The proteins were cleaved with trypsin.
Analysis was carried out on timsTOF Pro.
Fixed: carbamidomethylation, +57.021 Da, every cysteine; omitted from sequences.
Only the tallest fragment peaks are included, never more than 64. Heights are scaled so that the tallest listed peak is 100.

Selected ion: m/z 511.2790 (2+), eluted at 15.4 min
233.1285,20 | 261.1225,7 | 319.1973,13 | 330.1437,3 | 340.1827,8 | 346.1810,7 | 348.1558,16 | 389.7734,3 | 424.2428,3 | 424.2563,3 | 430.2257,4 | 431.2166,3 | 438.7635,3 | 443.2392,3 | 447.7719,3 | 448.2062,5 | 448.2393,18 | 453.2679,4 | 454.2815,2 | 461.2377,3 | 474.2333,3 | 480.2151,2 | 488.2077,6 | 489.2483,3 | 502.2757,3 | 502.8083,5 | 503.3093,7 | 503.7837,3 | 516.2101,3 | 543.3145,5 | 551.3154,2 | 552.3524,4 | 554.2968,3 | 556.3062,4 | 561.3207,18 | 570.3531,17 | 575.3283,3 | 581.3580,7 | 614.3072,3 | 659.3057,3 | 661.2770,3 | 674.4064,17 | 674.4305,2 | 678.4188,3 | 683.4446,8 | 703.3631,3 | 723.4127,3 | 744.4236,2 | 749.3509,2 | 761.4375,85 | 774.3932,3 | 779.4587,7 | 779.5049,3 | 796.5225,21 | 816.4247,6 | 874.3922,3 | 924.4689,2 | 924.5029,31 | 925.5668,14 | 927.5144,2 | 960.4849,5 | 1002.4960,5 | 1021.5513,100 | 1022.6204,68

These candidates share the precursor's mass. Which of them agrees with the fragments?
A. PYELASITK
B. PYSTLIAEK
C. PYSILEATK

C, namely PYSILEATK. Matched b and y fragment ions: 4 for A, 5 for B and 11 for C.

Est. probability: 0.99
Assigned peaks: {"a2": 233.13, "b2": 261.12, "y3": 319.20, "b3-H2O": 330.14, "b3": 348.16, "y4-H2O": 430.23, "y4-NH3": 431.22, "y4": 448.24, "b4": 461.24, "precursor-H2O^2": 502.28, "y5-H2O": 543.31, "b5-H2O": 556.31, "y5": 561.32, "y6": 674.41, "b6": 703.36, "y7": 761.44, "b7": 774.39, "y8": 924.50, "precursor": 1021.55}